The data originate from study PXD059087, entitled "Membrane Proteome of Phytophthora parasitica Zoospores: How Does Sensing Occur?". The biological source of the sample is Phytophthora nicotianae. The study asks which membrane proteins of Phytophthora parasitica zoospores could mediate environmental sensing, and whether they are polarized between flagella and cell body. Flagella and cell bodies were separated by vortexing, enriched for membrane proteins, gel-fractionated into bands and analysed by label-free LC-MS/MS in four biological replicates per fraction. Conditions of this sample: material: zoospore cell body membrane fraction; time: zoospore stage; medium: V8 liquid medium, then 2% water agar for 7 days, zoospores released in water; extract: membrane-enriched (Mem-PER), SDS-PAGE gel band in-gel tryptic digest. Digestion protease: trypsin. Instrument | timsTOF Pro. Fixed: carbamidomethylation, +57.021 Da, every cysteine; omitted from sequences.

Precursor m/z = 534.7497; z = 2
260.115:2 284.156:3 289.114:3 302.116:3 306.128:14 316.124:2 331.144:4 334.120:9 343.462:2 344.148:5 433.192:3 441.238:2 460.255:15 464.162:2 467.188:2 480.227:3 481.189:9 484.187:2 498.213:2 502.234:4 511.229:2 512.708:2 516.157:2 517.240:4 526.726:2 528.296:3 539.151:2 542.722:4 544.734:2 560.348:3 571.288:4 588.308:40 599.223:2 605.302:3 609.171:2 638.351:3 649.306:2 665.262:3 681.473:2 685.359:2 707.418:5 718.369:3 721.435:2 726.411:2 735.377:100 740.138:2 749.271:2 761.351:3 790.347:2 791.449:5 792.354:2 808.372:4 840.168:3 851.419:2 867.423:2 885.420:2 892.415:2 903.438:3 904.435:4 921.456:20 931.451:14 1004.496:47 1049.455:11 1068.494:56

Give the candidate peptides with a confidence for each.
M[Oxidation]WFQGVER, 0.95

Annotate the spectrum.
460.255 [y4] | 588.308 [y5] | 735.377 [y6] | 921.456 [y7] | 334.120 [b2] | 481.189 [b3] | 571.288 [y5-17] | 903.438 [y7-18] | 904.435 [y7-17] | 306.128 [a2] | 1068.494 [precursor]

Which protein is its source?
Cellulose synthase 2 (AM587_10014279, A0A0W8DD41), residues 173 to 180 (other genes whose proteins hold it: 2).

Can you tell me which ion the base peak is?
The peak at m/z 735.377 is assigned to y6, which represents the last 6 residues (FQGVER), charge 1+.

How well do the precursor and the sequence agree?
The theoretical value, m/z 534.7502, yields a relative error of -0.9 ppm.

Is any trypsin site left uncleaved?
None.